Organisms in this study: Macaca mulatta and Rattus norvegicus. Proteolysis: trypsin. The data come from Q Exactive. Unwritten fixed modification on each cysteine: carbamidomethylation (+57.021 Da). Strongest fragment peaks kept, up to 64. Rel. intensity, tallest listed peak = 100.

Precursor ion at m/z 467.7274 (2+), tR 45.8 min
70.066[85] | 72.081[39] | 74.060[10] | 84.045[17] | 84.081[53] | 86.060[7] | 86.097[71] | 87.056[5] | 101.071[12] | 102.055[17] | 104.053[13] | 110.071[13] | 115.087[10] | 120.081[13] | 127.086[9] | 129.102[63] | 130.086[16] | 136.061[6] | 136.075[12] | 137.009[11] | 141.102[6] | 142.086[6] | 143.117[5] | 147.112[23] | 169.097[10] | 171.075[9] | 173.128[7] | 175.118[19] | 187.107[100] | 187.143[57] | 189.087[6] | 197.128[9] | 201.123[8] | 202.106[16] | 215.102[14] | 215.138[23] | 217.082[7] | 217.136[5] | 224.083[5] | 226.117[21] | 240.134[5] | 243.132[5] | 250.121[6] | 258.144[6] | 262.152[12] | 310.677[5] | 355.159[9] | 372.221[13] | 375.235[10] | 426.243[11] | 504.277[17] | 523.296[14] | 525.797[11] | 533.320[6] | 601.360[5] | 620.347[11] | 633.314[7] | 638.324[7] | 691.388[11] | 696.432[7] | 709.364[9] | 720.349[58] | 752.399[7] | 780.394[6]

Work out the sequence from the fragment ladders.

Given a precursor m/z of 467.7274 and a charge of 2+, the neutral mass equals 933.440 Da.

y-ion series, C-terminus onward, starting at 19.018 (water plus a proton):
y1 175.118: +156.100 = R
y2 262.152: +87.034 = S
y3 375.235: +113.083 = L/I
y4 504.277: +129.042 = E
y5 633.314: +129.037 = E
y6 720.349: +87.035 = S
Taking the last y ion from MH+ leaves 214.10 = maybe D + V; order not shown

Putting the steps together: <gap 214.10>SEELSR. This is not a full sequence. Mass does not tell L from I, so L stands for either.

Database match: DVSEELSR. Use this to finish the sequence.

Gap 214.10 -> DV (214.095)
Calculated mass 933.440 Da; observed 933.440 Da.

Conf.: 99%
Assigned peaks:
| m/z | ion |
|---|---|
| 72.08 | Imm-V |
| 84.05 | Imm-E-H2O |
| 86.10 | Imm-L/I |
| 102.06 | Imm-E |
| 175.12 | y1 |
| 187.11 | a2 |
| 215.10 | b2 |
| 262.15 | y2 |
| 375.24 | y3 |
| 504.28 | y4 |
| 633.31 | y5 |
| 720.35 | y6 |